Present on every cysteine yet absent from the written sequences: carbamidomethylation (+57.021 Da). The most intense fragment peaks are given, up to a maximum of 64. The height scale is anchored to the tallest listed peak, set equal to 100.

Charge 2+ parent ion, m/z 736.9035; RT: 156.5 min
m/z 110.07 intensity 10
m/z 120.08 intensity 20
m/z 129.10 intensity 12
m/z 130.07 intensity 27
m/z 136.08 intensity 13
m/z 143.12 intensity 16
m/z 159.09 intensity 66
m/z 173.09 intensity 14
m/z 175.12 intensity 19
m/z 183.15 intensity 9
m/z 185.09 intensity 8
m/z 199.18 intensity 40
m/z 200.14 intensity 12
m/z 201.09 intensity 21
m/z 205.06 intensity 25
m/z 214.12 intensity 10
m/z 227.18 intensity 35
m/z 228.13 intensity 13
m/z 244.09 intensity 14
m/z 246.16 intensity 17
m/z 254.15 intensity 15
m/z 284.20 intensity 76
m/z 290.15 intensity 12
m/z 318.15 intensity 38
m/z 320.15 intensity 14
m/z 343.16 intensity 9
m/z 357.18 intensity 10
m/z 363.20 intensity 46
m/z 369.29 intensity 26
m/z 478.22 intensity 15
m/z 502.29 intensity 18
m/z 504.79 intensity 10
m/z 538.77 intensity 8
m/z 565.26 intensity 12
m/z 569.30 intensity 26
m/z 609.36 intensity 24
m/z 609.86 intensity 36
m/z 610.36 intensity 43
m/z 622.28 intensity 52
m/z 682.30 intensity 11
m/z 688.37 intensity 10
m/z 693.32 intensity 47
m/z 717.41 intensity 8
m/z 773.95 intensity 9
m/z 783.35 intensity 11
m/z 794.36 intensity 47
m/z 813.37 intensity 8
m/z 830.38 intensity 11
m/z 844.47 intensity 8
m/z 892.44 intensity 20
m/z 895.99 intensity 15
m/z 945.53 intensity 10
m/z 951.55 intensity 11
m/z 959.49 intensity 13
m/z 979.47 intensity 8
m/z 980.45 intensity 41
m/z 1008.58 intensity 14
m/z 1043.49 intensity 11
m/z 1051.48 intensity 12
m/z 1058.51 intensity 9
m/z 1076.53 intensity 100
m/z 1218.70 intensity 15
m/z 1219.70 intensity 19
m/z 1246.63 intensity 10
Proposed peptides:
1. LIGIPSPISEGDFK (0.90)
Modified residues: none
Elemental formula: C68H109N15O21
Share of listed intensity explained: 26%
Bond coverage: 6 of 13
Measured neutral mass: 1471.792 Da
Termini: one end was not made by the enzyme
Peaks accounted for: imm F at 120.08; y1-H2O at 129.10; a2 at 199.18; b2 at 227.18; b3 at 284.20; y10²⁺ at 538.77; y6 at 682.30; y8 at 892.44; y9 at 979.47; y10-H2O at 1058.51; y10 at 1076.53; y12 at 1246.63

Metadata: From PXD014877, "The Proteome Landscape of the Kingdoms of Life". Sample details: organism: Gallus gallus; fraction: high-pH fraction 7. Proteolysis was carried out with trypsin. Instrument: Q Exactive (fragmentation by HCD).